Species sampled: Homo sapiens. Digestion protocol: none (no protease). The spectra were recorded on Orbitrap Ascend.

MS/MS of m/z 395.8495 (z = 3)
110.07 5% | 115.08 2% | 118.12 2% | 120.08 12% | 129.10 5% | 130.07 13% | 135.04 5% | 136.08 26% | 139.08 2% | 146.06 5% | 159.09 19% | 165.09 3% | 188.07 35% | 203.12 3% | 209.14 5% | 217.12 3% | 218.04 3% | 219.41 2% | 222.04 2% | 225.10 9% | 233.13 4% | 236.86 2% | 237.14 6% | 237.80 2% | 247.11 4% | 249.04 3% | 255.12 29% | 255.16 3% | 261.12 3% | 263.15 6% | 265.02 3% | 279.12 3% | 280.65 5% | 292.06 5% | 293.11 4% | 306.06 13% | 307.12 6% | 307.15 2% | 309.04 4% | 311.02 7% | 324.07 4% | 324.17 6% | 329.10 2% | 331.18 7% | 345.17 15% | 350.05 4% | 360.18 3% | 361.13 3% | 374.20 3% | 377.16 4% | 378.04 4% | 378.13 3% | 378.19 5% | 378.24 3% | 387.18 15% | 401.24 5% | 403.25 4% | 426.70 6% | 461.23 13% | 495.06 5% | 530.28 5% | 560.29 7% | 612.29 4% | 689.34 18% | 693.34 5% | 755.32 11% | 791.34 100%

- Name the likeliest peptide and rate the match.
  SHVHVEYEW - almost certain

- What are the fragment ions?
  225.10: b2; 324.17: b3; 461.23: b4; 560.29: b5; 280.65: b5++; 689.34: b6; 345.17: b6++; 426.70: b7++; 110.07: immonium H; 136.08: immonium Y; 159.09: immonium W

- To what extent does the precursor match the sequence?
  Since the calculated m/z is 395.8490, the error works out to +1.3 ppm.